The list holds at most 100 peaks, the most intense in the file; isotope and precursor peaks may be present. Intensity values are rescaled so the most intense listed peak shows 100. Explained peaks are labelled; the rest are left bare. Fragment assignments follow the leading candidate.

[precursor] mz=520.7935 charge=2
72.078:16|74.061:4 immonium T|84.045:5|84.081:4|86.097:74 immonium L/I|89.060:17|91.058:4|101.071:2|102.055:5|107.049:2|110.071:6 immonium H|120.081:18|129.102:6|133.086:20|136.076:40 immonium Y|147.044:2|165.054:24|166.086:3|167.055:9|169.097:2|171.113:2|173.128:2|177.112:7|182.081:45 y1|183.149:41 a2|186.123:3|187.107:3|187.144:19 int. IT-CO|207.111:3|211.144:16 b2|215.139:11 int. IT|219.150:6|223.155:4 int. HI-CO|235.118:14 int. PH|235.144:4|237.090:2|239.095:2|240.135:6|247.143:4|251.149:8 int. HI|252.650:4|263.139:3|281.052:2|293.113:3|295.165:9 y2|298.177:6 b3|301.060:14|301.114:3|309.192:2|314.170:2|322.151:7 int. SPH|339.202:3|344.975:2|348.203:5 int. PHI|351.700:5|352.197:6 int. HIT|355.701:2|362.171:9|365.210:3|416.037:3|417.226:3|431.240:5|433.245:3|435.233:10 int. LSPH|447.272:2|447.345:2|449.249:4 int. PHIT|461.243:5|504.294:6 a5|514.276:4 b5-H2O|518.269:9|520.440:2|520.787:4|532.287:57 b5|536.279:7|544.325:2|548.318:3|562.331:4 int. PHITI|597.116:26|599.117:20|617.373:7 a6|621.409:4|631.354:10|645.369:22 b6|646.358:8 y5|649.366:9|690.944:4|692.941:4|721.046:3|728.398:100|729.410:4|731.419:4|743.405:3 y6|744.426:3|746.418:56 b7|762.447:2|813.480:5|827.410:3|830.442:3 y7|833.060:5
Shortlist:
1. PLSPHITIY (99%)
Modified residues: none
Monoisotopic mass: 1039.5702 Da
Cleavages seen: 7 of 8
Protein: Succinate dehydrogenase cytochrome b560 subunit, mitochondrial (SDHC, Q99643)
Precursor neutral mass: 1039.572 Da

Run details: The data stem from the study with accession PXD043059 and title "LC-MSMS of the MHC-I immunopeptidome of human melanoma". The sample analysed here came from Homo sapiens. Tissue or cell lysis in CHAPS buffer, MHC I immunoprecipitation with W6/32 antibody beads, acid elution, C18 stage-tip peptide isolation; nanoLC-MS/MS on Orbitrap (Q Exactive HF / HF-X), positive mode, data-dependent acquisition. Sample conditions: extract: MHC class I immunoprecipitated peptides. No protease was used to prepare these peptides.